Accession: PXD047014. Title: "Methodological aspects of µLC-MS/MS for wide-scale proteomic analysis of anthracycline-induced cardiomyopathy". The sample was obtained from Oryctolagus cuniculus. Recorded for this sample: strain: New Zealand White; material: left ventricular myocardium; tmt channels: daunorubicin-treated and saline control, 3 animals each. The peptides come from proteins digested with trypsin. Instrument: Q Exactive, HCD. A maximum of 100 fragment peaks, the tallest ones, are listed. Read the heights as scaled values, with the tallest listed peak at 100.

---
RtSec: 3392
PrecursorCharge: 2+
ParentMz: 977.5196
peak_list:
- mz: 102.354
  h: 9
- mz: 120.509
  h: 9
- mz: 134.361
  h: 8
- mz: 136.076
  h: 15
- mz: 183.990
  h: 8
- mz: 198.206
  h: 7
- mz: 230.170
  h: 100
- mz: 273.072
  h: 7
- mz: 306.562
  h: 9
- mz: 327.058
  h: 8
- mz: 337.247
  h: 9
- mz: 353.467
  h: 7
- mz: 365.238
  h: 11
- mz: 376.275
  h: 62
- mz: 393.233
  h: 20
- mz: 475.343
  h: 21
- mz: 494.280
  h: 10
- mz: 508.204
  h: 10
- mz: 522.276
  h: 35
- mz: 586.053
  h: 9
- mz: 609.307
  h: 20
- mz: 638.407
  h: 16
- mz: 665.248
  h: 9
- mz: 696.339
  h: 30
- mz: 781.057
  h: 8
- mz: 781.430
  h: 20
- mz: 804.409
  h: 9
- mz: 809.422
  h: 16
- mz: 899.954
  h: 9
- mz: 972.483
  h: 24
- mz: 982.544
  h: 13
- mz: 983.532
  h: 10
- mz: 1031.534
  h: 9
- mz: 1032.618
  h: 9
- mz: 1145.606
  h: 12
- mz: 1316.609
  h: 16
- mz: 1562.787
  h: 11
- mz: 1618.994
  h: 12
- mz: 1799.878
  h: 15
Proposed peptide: [+229.1629]-YESSLYSQEYVK[+229.1629]
Conf.: 99%
Lower-ranked matches: none close
Mods: a TMT 6/10/11-plex tag on the N-terminus and a TMT 6/10/11-plex tag on K12 | Formula: C84[13C]8H138N16[15N]2O28 | Calculated mass: 1953.0137 Da | Mass error: +5.6 ppm | Intensity explained: 71% | Bond coverage: 9 of 11 | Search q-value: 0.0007 | Protein's organism: Oryctolagus cuniculus | Precursor neutral mass: 1953.025 Da | Stretches of unproven order: S7-E9
Annotated peaks: 136.076 (immonium Y), 230.170 (cleaved tag), 365.238 (a1), 376.275 (y1), 393.233 (b1), 475.343 (y2), 494.280 (a2), 508.204 (YSQE internal), 522.276 (b2), 609.307 (b3), 638.407 (y3), 696.339 (b4), 781.430 (a5), 809.422 (b5), 972.483 (b6), 982.544 (y6), 1145.606 (y7), 1316.609 (b9)